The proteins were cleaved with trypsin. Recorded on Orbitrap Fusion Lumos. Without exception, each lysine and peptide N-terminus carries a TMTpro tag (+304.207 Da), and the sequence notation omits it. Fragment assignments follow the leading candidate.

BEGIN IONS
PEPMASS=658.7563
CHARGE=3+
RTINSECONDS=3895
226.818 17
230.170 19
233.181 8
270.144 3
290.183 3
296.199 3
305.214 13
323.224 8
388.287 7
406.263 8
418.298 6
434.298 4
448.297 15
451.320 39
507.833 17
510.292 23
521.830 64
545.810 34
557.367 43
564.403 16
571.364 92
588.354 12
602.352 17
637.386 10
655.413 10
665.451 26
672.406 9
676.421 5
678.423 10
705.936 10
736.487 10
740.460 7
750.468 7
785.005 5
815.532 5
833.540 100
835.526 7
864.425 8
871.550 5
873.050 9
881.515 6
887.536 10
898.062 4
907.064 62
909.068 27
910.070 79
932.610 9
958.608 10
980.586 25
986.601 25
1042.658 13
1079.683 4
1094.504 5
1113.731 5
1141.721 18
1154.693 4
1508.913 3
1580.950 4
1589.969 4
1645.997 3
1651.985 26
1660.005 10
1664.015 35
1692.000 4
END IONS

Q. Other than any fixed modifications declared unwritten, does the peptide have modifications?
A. No, none.

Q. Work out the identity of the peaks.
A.
mz,ion
451.320,y(1)
564.403,y(2)
665.451,y(3)
736.487,y(4)
833.540,y(5)
932.610,y(6)
1079.683,y(7)
785.005,y(9)++
406.263,b(1)
448.297,b(3)++
1042.658,b(4)
521.830,b(4)++
1141.721,b(5)
571.364,b(5)++
655.413,b(7)++
705.936,b(8)++
434.298,y(1)-NH3
815.532,y(5)-H2O
1113.731,a(5)
270.144,internal PAT
305.214,whole tag

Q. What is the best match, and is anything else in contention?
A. TGKFVPATLK
Estimated probability: 99%
Alternative assignments: n/a

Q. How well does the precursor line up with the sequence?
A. By calculation the m/z is 658.7571, which means an error of -1.2 ppm.

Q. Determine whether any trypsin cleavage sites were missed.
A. Uncut after K3; total 1.